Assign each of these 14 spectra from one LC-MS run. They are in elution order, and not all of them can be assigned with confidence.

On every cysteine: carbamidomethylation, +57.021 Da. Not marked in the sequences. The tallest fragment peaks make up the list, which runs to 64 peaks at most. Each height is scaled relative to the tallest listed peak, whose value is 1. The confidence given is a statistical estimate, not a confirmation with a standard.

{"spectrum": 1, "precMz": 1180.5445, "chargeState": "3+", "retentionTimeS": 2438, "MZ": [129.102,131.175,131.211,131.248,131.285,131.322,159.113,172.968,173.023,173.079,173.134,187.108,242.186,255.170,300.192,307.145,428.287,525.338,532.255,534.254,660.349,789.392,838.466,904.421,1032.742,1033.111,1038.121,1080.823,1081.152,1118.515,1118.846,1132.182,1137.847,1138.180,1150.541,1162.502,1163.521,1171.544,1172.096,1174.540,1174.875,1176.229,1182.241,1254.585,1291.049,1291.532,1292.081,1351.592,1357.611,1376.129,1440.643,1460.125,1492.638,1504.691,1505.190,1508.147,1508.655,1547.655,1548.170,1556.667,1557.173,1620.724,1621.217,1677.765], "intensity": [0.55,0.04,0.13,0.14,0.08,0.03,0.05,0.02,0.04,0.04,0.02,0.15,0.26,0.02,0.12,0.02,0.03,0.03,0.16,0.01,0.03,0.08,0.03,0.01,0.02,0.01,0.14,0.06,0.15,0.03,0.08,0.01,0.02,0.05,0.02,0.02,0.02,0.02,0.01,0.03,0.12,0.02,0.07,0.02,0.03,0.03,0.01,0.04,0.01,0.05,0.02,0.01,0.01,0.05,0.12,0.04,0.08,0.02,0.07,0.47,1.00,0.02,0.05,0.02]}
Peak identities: 307.145 (y2), 532.255 (y4), 660.349 (y5), 789.392 (y6), 904.421 (y7), 1162.502 (y9), 1291.532 (y10), 1351.592 (y21^2), 1508.147 (y24^2), 1556.667 (y25^2), 1620.724 (y26^2), 1118.515 (y27^3), 187.108 (b2), 300.192 (b3), 428.287 (b4), 525.338 (b5), 838.466 (b8), 1376.129 (b23^2), 1440.643 (b24^2), 1504.691 (b25^2), 129.102 (y1-H2O), 1547.655 (y25-H2O^2), 1548.170 (y25-NH3^2), 159.113 (a2), 1174.540 (p-H2O^3), 1174.875 (p-NH3^3), 1118.846 (y27^3+i), 1505.190 (b25^2+i), 1508.655 (y24^2+i), 1557.173 (y25^2+i), 1621.217 (y26^2+i)
Top candidate: SVIKPPTDEQQQRPQEEEEEEEDEKPQCK
Chance of being right: 0.90
Competing matches: nothing close
Mass error: +3.1 ppm
Backbone bonds with an ion: 12 of 28

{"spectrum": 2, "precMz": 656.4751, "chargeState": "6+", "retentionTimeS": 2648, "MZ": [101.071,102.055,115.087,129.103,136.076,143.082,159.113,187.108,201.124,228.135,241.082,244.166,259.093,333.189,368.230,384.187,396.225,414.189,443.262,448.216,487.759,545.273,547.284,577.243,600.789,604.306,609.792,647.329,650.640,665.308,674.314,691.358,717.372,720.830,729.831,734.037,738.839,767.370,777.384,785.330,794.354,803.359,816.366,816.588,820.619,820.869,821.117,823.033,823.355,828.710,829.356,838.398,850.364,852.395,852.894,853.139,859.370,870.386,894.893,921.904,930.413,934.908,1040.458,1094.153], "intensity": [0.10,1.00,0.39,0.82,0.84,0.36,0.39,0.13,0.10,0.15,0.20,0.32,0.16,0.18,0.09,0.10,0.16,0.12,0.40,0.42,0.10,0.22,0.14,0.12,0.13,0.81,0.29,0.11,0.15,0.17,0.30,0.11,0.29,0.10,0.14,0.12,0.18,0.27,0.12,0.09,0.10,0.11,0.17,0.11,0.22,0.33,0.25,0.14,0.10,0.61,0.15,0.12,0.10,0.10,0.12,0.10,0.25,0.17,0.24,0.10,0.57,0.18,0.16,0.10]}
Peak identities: none
Top candidate: no peptide assigned

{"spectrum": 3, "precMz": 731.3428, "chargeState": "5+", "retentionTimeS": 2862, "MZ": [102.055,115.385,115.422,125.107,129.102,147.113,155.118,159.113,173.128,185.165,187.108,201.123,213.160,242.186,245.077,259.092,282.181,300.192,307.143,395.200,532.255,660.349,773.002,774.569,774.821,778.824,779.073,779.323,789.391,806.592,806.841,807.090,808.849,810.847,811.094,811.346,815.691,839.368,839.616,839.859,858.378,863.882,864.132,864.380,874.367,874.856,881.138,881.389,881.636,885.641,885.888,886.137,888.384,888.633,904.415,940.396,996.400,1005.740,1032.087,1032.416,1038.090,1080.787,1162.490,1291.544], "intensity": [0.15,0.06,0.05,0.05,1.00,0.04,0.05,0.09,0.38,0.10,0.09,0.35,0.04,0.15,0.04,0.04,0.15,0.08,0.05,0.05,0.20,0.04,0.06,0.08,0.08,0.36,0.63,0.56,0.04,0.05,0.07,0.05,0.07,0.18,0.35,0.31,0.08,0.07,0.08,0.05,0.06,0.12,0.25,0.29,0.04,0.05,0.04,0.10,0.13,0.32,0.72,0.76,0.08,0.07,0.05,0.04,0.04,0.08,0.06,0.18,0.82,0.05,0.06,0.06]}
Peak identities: 147.113 (y1), 307.143 (y2), 532.255 (y4), 660.349 (y5), 789.391 (y6), 395.200 (y6^2), 904.415 (y7), 1291.544 (y10), 773.002 (y18^3), 815.691 (y19^3), 858.378 (y20^3), 201.123 (b2), 300.192 (b3), 129.102 (y1-H2O), 282.181 (b3-H2O), 173.128 (a2), 102.055 (imm(E))
Top candidate: LSVIKPPTDEQQQRPQEEEEEEEDEKPQCK
Chance of being right: 0.90
Competing matches: nothing close
Mass error: -1.9 ppm
Backbone bonds with an ion: 12 of 29

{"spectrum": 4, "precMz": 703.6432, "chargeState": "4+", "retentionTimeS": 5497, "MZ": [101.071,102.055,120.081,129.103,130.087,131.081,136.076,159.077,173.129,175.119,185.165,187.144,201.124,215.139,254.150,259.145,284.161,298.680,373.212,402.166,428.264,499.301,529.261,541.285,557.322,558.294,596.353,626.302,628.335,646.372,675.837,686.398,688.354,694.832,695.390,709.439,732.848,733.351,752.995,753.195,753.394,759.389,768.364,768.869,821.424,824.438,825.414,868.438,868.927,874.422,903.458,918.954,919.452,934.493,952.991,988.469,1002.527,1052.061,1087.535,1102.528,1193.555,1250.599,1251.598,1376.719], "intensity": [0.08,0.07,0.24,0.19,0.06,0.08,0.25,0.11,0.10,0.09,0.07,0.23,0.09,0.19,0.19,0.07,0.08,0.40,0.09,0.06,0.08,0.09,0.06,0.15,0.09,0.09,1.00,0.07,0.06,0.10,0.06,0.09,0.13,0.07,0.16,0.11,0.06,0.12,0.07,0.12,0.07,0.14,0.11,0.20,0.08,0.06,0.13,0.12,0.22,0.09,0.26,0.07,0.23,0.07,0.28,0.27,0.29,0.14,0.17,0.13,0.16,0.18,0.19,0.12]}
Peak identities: none
Top candidate: unknown

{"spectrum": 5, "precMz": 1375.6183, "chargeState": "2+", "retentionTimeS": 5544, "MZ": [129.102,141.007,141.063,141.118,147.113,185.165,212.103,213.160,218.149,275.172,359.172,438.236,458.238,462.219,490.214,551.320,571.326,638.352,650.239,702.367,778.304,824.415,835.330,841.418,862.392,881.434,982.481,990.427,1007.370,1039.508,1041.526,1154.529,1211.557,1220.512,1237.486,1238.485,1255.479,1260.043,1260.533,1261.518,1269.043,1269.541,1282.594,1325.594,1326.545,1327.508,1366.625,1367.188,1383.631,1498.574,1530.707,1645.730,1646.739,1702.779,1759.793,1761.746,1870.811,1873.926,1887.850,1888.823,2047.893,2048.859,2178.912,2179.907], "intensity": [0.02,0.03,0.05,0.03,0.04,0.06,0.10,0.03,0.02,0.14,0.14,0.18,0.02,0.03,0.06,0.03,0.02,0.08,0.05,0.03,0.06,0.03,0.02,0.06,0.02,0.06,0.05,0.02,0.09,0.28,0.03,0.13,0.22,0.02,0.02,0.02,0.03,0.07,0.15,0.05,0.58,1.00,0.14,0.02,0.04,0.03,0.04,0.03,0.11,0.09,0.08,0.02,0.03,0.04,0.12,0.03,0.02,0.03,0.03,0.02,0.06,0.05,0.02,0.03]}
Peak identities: 147.113 (y1), 218.149 (y2), 275.172 (y3), 438.236 (y4), 551.320 (y5), 638.352 (y6), 824.415 (y8), 881.434 (y9), 982.481 (y10), 1039.508 (y11), 1154.529 (y12), 1211.557 (y13), 1282.594 (y14), 1383.631 (y15), 1530.707 (y16), 1645.730 (y17), 1702.779 (y18), 1759.793 (y19), 1887.850 (y20), 2047.893 (y21), 2178.912 (y22), 1220.512 (y24^2), 1269.043 (y25^2), 1325.594 (y26^2), 213.160 (b2), 571.326 (b5), 702.367 (b6), 862.392 (b7), 129.102 (y1-H2O), 1870.811 (y20-NH3), 1260.043 (y25-H2O^2), 1260.533 (y25-NH3^2), 185.165 (a2), 1366.625 (p-NH3^2), 212.103 (int PN), 359.172 (int PNF), 490.214 (int PNFM), 778.304 (int PNFMCQ), 1269.541 (y25^2+i), 1646.739 (y17+i), 2179.907 (y22+i)
Top candidate: VIPNFMCQGGDFTAGN[Deamidated]GTGGESIYGAK isolated at M+1
Chance of being right: 0.85
Competing matches: nothing close
Backbone bonds with an ion: 24 of 26

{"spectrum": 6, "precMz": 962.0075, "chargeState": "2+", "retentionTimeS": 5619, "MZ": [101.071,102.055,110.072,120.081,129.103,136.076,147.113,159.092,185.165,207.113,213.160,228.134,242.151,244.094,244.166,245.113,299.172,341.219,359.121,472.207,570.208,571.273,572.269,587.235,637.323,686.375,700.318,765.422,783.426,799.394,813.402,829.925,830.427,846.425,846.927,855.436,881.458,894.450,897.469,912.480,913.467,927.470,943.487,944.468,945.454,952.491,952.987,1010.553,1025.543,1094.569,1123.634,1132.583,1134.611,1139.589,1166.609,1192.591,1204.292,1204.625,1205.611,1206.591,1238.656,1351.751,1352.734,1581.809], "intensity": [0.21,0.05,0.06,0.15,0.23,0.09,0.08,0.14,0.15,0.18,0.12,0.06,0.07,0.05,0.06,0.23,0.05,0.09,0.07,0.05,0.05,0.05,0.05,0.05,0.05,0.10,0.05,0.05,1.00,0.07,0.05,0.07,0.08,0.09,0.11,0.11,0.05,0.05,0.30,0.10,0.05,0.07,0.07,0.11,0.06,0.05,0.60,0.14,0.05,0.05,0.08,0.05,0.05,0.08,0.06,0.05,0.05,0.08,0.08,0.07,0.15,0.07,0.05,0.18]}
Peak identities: 147.113 (y1), 686.375 (y6), 783.426 (y7), 897.469 (y8), 1010.553 (y9), 1123.634 (y10), 1238.656 (y11), 1351.751 (y12), 1581.809 (y14), 855.436 (y15^2), 213.160 (b2), 341.219 (b3), 571.273 (b5), 799.394 (b7), 1025.543 (b9), 1139.589 (b10), 129.103 (y1-H2O), 765.422 (y7-H2O), 846.425 (y15-H2O^2), 846.927 (y15-NH3^2), 894.450 (b8-H2O), 185.165 (a2), 952.987 (p-NH3^2), 228.134 (int LN), 242.151 (int LQ), 244.094 (int QN[Deamidated]), 359.121 (int QN[Deamidated]D), 472.207 (int LQN[Deamidated]D), 637.323 (int PPAELE), 101.071 (imm(Q)), 102.055 (imm(E))
Top candidate: VLQN[Deamidated]DIDLLNPPAELEK isolated at M+1
Chance of being right: 0.90
Competing matches: nothing close
Backbone bonds with an ion: 10 of 16

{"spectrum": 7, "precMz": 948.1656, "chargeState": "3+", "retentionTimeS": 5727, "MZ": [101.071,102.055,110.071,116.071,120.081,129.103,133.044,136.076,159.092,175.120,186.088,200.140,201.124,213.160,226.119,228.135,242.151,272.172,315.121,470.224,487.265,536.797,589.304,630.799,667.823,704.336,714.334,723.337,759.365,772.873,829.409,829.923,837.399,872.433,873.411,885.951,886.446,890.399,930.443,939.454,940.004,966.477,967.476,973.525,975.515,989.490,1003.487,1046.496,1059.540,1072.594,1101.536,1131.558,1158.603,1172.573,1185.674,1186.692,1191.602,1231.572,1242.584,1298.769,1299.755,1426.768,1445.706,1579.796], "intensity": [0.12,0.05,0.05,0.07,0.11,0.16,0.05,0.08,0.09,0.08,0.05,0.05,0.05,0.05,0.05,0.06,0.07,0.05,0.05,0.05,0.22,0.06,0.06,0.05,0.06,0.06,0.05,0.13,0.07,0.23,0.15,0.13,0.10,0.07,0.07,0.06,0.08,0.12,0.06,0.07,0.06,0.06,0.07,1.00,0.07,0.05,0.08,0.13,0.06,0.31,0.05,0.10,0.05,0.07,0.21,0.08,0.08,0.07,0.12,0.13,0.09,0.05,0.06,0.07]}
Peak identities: 175.120 (y1), 973.525 (y9), 487.265 (y9^2), 1072.594 (y10), 536.797 (y10^2), 1185.674 (y11), 1298.769 (y12), 589.304 (b5), 704.336 (b6), 890.399 (b8), 1003.487 (b9), 1131.558 (b10), 630.799 (b11^2), 723.337 (b13^2), 772.873 (b14^2), 829.409 (b15^2), 885.951 (b16^2), 1242.584 (b11-H2O), 714.334 (b13-H2O^2), 975.515 (b18-NH3^2), 186.088 (int GQ), 200.140 (int QV-CO), 213.160 (int VL), 226.119 (int PQ), 228.135 (int QV), 242.151 (int LQ), 101.071 (imm(Q)), 102.055 (imm(E)), 120.081 (imm(F)), 886.446 (b16^2+i)
Top candidate: GERVFDGELQEGQVLIVPQNFAVAAR
Chance of being right: 0.90
Competing matches: nothing close
Mass error: -0.8 ppm
Backbone bonds with an ion: 12 of 25

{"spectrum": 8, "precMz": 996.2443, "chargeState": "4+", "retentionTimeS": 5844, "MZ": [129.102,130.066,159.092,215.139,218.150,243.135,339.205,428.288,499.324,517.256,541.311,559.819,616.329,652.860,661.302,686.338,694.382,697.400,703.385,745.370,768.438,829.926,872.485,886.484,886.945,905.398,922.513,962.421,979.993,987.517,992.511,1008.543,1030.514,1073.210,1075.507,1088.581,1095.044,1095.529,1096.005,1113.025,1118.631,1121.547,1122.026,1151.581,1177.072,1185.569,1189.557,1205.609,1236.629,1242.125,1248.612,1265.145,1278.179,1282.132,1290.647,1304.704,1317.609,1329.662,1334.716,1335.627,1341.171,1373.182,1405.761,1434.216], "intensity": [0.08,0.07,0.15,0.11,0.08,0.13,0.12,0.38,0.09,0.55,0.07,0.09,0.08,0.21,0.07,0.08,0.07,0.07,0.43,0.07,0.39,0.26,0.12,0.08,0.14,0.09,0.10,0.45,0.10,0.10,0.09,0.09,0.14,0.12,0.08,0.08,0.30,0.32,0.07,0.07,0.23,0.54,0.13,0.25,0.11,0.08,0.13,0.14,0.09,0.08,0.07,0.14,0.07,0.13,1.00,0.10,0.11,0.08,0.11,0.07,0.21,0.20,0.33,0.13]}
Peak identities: 218.150 (y2), 428.288 (y4), 499.324 (y5), 886.484 (y8), 1088.581 (y10), 1248.612 (y11), 661.302 (b6), 1030.514 (b10), 129.102 (y1-H2O)
Top candidate: DAPMFVVGVNEKEYKPELDIVSNASCTTNCLAPLAK isolated at M+1
Chance of being right: 0.80
Competing matches: DAPMFVVGVNEKEYKPELDIVSN[Deamidated]ASCTTNCLAPLAK (confidence 0.05)

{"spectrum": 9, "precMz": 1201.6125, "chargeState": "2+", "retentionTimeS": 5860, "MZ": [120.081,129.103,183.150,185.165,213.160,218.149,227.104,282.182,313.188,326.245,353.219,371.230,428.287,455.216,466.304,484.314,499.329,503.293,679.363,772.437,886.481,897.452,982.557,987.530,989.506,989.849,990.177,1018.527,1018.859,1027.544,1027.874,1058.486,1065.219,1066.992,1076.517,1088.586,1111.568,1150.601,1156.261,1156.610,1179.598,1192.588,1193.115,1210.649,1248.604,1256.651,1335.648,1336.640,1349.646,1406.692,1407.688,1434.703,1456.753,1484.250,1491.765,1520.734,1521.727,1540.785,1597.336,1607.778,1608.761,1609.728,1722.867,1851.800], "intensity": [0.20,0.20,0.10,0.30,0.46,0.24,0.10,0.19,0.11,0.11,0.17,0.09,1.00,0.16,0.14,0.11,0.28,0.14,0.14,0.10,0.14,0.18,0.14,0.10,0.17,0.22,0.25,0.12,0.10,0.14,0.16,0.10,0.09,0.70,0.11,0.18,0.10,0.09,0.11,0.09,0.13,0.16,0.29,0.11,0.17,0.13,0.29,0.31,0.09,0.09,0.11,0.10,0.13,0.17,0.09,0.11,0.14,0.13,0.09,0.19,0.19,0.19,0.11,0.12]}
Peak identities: 218.149 (y2), 428.287 (y4), 499.329 (y5), 772.437 (y7), 886.481 (y8), 987.530 (y9), 1088.586 (y10), 1248.604 (y11), 1335.648 (y12), 1406.692 (y13), 1520.734 (y14), 1607.778 (y15), 129.103 (y1-H2O), 679.363 (b6-NH3), 1192.588 (p-H2O^2), 1193.115 (p-NH3^2), 282.182 (int LAP), 353.219 (int APLA), 455.216 (int PELD), 1336.640 (y12+i), 1407.688 (y13+i), 1521.727 (y14+i)
Top candidate: KPELDIVSNASCTTNCLAPLAK
Chance of being right: 0.99
Competing matches: nothing close
Mass error: +5.1 ppm
Backbone bonds with an ion: 12 of 21

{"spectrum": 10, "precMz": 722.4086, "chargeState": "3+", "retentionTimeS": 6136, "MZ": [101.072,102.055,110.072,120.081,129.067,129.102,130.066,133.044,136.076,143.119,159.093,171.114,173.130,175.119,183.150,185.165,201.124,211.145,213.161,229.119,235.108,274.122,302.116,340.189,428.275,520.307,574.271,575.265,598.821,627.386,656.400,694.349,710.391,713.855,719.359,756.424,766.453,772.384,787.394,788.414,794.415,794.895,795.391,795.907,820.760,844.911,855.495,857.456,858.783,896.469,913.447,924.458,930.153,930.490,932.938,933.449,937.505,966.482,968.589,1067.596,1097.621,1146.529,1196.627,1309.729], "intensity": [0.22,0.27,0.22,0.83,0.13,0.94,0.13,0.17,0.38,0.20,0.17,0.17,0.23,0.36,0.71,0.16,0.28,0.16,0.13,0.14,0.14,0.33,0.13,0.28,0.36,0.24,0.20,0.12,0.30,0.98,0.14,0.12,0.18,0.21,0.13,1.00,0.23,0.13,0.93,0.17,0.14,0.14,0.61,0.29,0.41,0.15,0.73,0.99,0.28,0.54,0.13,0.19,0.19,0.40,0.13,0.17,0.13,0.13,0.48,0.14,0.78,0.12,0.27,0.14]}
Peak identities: 175.119 (y1), 627.386 (y5), 756.424 (y6), 855.495 (y7), 968.589 (y8), 1097.621 (y9), 171.114 (b2), 857.456 (b8), 1067.596 (b10), 1196.627 (b11), 598.821 (b11^2), 1309.729 (b12), 930.490 (b17-NH3^2), 143.119 (a2), 340.189 (int PIE), 102.055 (imm(E)), 133.044 (imm(C(cam)))
Top candidate: GLIKIN[Deamidated]GCPIELVEPEILR isolated at M+1
Chance of being right: 0.90
Competing matches: nothing close
Backbone bonds with an ion: 8 of 18

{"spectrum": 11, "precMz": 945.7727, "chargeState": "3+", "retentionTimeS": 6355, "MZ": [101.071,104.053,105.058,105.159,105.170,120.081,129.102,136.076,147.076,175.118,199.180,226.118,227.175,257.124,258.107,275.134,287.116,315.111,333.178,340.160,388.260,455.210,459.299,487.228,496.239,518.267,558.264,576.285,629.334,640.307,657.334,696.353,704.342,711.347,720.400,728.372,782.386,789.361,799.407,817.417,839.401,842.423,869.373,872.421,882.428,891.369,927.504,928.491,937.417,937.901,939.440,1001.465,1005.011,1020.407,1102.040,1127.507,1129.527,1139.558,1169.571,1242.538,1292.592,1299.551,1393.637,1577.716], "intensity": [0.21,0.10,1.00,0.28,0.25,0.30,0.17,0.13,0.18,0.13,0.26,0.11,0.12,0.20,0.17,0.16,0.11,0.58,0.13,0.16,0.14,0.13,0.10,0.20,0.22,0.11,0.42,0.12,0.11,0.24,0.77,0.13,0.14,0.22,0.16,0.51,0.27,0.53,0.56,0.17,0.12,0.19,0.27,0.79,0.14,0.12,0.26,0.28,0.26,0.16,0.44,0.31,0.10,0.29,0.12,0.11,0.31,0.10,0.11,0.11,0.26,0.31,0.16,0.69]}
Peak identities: 333.178 (y3), 496.239 (y4), 696.353 (y6), 882.428 (y8), 939.440 (y9), 1127.507 (y11), 1242.538 (y12), 1299.551 (y13), 227.175 (b2), 129.102 (y1-H2O), 199.180 (a2), 101.071 (imm(Q)), 104.053 (imm(M)), 120.081 (imm(F)), 136.076 (imm(Y))
Top candidate: IIPSFMLQGGDFTQGN[Deamidated]GMGGESIYGEK isolated at M+1
Chance of being right: 0.80
Competing matches: IIPSFMLQ[Deamidated]GGDFTQGN[Deamidated]GMGGESIYGEK (confidence 0.05); IIPSFMLQGGDFTQ[Deamidated]GN[Deamidated]GMGGESIYGEK (confidence 0.05)

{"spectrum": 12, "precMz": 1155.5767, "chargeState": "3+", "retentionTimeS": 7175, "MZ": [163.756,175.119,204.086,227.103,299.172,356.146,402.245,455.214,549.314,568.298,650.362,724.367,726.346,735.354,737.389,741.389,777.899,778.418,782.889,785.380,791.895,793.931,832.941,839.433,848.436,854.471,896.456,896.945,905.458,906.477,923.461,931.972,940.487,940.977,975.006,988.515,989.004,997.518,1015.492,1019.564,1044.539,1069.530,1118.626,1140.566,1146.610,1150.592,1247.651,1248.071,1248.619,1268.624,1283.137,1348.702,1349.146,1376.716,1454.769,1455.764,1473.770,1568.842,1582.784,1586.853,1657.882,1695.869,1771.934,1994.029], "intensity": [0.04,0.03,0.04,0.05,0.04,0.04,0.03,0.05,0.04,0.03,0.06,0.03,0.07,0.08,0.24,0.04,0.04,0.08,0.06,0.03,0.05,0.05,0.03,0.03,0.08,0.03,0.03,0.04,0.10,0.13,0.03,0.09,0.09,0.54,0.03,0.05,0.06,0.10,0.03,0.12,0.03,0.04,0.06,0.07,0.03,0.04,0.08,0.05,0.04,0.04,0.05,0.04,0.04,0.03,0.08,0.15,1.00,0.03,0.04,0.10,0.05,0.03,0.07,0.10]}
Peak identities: 1044.539 (y19^2), 1283.137 (y24^2)
Top candidate: ILSDPELMASFGDPEIMAALQDVMKNPANFAK isolated at M+1
Chance of being right: 0.55
Competing matches: nothing close

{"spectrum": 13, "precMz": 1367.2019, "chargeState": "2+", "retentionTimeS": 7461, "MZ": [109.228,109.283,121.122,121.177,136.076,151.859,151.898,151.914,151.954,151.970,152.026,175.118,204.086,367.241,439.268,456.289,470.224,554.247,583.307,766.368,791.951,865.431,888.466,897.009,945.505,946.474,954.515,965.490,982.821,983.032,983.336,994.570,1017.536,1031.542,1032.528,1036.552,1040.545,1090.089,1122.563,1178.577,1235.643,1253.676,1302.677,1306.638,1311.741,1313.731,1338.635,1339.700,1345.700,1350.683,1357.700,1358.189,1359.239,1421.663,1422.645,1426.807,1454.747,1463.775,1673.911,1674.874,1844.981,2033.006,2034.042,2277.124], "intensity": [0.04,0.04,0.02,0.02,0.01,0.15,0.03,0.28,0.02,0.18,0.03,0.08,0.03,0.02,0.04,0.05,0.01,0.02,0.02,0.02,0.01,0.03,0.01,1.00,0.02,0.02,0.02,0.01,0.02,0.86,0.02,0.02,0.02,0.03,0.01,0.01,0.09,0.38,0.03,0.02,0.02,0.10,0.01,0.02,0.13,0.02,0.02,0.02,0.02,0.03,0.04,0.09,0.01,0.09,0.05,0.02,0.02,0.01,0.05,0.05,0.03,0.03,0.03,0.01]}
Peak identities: 766.368 (y6), 865.431 (y7), 1122.563 (y10), 1235.643 (y11), 1350.683 (y12), 1463.775 (y13), 1673.911 (y15), 1844.981 (y17), 2033.006 (y19), 888.466 (b9), 946.474 (y8-H2O), 1017.536 (y9-H2O), 1357.700 (p-H2O^2), 1358.189 (p-NH3^2)
Top candidate: VSEGTLLGMGNPLLDISAVVDEDFLK isolated at M+1
Chance of being right: 0.65
Competing matches: VSEGTLLGMGN[Deamidated]PLLDISAVVDEDFLK (confidence 0.25)

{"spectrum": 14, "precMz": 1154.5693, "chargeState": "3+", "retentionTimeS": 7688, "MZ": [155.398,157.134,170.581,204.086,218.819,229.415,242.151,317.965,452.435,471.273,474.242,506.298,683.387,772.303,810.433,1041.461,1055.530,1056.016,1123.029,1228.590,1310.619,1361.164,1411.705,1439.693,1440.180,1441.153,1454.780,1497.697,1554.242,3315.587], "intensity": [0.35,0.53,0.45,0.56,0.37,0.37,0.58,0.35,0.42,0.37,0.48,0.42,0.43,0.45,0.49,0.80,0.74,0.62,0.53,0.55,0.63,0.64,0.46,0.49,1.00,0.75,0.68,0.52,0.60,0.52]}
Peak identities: 474.242 (y4), 1411.705 (y12), 1056.016 (y18^2), 1310.619 (y22^2), 1361.164 (y23^2), 1440.180 (y25^2), 1554.242 (y27^2), 242.151 (b3), 157.134 (a2)
Top candidate: AIGIDLGTTYSCVGVWQNDRVEIIPN[Deamidated]DQGNR
Chance of being right: 0.20
Competing matches: AIGIDLGTTYSCVGVWQN[Deamidated]DRVEIIPNDQGNR (confidence 0.20); AIGIDLGTTYSCVGVWQ[Deamidated]NDRVEIIPNDQGNR (confidence 0.10)

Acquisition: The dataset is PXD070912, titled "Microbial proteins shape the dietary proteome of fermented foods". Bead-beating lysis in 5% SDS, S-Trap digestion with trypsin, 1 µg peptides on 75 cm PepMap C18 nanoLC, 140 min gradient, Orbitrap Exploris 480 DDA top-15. Experimental condition: material: tempeh; extract: SDS lysate, S-Trap tryptic peptides. Proteolysis was carried out with trypsin. Fragmentation: HCD; instrument: Orbitrap Exploris 480.